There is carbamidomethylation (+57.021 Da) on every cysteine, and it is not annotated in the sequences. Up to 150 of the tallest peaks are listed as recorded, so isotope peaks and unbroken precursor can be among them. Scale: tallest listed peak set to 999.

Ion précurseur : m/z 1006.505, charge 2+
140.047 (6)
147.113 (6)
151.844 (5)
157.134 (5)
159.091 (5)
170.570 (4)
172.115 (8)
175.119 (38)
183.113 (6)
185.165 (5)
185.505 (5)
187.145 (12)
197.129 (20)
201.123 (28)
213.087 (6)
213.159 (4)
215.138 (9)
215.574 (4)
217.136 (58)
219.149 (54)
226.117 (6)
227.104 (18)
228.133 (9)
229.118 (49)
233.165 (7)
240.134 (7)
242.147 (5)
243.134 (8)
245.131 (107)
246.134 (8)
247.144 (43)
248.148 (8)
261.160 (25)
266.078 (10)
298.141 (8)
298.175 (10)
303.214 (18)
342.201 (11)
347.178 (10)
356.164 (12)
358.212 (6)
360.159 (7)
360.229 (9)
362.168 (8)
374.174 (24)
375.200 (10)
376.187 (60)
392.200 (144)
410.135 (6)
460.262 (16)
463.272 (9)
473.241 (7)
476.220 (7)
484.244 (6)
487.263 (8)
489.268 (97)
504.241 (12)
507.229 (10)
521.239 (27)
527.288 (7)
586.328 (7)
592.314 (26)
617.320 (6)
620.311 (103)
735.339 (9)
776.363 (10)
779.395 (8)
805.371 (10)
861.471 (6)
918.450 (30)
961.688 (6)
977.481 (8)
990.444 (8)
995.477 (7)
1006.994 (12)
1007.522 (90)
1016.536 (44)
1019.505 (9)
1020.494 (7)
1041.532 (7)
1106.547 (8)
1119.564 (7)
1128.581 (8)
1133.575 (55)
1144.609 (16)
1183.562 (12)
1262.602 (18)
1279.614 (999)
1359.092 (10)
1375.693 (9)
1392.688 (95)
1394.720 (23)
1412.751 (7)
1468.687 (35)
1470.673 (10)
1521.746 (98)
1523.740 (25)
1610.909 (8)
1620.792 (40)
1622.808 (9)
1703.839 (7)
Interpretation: MLFVEIPYTLATEEAER [secure, 99%]
Modifications: none | Elemental formula: C91H142N20O29S | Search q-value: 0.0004 | Source protein: COP9 signalosome complex subunit 6 (NEMVEDRAFT_v1g122914, A7SLN0) | Protein's organism: Nematostella vectensis | Order not fixed by the main ion series: M1-L2, P7-Y8, A11-E13, A15-E16
Explained peaks: 1279.614 [y11], 392.200 [b3], 245.131 [b2], 620.311 [b5], 1521.746 [y13], 489.268 [internal LFVE], 1392.688 [y12], 376.187 [internal FVE], 217.136 [a2], 219.149 [internal FV-CO], 229.118 [internal VE], 247.144 [internal FV], 175.119 [y1], 918.450 [y8], 201.123 [internal VE-CO], 592.314 [a5], 261.160 [internal LF], 197.129 [internal TL-H2O], 504.241 [y4], 187.145 [internal TL-CO], 342.201 [internal VEI], 805.371 [y7], 375.200 [y3], 215.138 [internal TL], 1019.505 [y9], 360.229 [internal LFV], 248.148 [internal FV isotope], 243.134 [internal EI], 362.168 [internal PYT], 246.134 [b2 isotope], 233.165 [internal LF-CO]

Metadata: organism=Nematostella vectensis. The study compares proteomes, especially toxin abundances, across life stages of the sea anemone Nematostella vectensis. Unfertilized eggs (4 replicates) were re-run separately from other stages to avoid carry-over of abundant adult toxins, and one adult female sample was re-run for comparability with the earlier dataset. Proteolytic enzyme: trypsin. Instrument: Q Exactive. These are deconvoluted peaks, so an ion of higher charge, the precursor included, can appear at its 1+ m/z.